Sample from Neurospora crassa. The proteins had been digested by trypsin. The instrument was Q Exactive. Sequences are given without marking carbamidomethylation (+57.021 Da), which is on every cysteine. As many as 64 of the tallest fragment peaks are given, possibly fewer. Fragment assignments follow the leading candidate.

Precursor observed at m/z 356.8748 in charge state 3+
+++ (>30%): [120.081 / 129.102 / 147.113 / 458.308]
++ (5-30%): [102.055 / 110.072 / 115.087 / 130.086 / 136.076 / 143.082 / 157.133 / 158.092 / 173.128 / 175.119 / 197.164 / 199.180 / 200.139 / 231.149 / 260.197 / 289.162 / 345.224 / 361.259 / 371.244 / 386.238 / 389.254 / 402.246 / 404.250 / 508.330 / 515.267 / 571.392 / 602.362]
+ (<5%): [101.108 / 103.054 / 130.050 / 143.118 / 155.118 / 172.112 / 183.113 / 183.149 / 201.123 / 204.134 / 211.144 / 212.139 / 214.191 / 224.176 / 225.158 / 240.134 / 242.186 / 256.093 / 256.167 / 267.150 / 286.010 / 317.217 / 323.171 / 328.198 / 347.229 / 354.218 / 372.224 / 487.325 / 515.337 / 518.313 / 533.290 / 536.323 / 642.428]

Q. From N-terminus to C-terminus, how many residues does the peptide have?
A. Its length is 9 residues.

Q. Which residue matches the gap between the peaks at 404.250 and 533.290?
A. For a gap of 129.040, the match is glutamate (E), with residue mass 129.043.

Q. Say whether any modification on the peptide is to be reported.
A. No modifications to list.

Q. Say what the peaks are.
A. y1 +K 147.113; y2 +I 260.197; y3 +S 347.229; y4 +G 404.250; y5 +E 533.290; y5 2+ 267.150; b2 +KI 242.186; b3 +F 389.254; b4 +F 536.323; y1-H2O 129.102; y1-NH3 130.086; y4-H2O 386.238; b2-H2O 224.176; b2-NH3 225.158; b3-H2O 371.244; b3-NH3 372.224; b4-H2O 518.313; a1 101.108; a2 214.191; a3 361.259; a4 508.330; int SI-CO 173.128; int SI-H2O 183.113; int SI 201.123; Imm-E 102.055; Imm-F 120.081

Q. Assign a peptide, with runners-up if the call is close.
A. KIFFEGSIK
Estimated confidence: 0.99
Also possible: nothing close

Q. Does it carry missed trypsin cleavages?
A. Missed cleavages: 1; C-terminal to K1.

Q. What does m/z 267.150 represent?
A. For m/z 267.150, the assignment is y5 2+: the last 5 residues (EGSIK), charge 2+.

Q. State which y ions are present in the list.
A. y1, y2, y3, y4 and y5.

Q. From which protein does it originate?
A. RNA-binding La domain-containing protein (NCU08295, Q7SA91), residues 277 to 285.